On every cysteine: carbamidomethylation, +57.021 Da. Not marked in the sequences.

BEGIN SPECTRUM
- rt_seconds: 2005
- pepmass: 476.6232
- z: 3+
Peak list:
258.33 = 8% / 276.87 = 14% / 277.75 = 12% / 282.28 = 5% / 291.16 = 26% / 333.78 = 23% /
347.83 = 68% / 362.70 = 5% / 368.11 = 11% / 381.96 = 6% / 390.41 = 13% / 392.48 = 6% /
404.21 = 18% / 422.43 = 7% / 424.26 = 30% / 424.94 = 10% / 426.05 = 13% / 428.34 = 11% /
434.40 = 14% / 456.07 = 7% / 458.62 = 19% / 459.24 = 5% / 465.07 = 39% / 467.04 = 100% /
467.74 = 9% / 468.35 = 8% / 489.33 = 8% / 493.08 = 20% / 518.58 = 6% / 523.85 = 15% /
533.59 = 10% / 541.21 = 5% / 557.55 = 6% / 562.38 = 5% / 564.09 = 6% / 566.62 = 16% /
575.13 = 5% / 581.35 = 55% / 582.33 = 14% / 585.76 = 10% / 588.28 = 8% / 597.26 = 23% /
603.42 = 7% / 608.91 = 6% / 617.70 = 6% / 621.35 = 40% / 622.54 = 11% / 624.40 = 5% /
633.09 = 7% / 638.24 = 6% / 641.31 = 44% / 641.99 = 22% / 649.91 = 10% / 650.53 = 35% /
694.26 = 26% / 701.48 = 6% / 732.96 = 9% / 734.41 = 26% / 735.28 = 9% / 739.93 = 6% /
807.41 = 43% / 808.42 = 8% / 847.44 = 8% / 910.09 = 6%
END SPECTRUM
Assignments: 621.35 (y5); 734.41 (y6 +I); 368.11 (y6++); 847.44 (y7 +L); 424.26 (y7++); 581.35 (b5); 291.16 (b5++); 694.26 (b6 +L); 347.83 (b6++); 807.41 (b7 +I); 404.21 (b7++); 468.35 (b8++ +K); 641.31 (b11++ +FAQ); 493.08 (y4 or y8++); 582.33 (b5 iso1); 622.54 (y5 iso1); 735.28 (y6 iso1); 808.42 (b7 iso1)
Match: SRLSHLIKFAQK (prob. 90%)
Formula: C65H110N20O16 | Monoisotopic mass: 1426.8409 Da | Matched intensity: 44% | Bond coverage: 5 of 11 | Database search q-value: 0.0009 | From protein: Vitamin D-binding protein (GC, Q3MHN5) | Protein positions: 231-242 | Taxon: Bos taurus | Residues the ladder does not order: S1-H5, F9-Q11

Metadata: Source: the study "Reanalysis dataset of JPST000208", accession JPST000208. This one is from Homo sapiens. Sample details: material: cultured cells; health: colorectal cancer; mixed cell lines: SW480 (non-metastatic) and SW620 (metastatic). The digesting enzyme was trypsin. MS used: LTQ Orbitrap Velos. Fragment m/z values are accurate only to about 0.5.